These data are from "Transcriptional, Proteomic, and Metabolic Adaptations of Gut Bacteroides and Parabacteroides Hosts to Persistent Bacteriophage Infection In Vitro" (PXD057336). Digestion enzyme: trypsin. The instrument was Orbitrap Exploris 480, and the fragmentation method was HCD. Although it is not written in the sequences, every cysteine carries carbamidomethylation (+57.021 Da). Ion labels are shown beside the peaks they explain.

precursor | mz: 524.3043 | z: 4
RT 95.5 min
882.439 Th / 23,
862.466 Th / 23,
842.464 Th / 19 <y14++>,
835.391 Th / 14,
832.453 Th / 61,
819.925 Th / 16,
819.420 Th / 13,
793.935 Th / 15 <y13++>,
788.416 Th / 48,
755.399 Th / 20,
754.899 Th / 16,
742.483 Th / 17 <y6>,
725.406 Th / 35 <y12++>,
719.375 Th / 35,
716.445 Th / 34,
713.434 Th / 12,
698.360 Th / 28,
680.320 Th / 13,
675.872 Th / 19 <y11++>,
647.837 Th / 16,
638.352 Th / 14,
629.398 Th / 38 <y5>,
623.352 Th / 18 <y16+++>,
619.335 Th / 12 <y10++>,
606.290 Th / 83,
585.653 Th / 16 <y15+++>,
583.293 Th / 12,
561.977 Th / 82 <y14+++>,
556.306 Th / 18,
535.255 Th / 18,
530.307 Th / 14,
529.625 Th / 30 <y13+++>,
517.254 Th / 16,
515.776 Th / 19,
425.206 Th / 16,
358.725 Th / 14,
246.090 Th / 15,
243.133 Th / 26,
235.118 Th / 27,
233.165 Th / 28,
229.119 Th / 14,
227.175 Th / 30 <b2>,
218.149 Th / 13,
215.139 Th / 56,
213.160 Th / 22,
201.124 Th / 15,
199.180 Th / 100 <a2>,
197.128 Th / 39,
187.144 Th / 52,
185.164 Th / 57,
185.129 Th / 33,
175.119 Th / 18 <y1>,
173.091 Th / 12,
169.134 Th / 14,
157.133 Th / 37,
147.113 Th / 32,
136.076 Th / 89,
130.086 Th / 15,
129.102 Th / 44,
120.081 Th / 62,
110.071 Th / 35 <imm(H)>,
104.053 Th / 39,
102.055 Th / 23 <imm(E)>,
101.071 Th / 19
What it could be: {"LIIAPHVIDENHLVEIIR": "very strong"}
Mods: none; Chemical formula: C96H160N26O26; Mass error: -5.5 ppm; Bond coverage: 10 of 17; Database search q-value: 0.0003; Neutral mass: 2093.188 Da; Order not shown by the fragments: D9-H12, V14-I17
Probably co-isolated: EIMNLSYLAEQMK (3+), giving y1 147.113, b2 243.133, y4 535.255, y5 606.290, y6 719.375, y7 882.439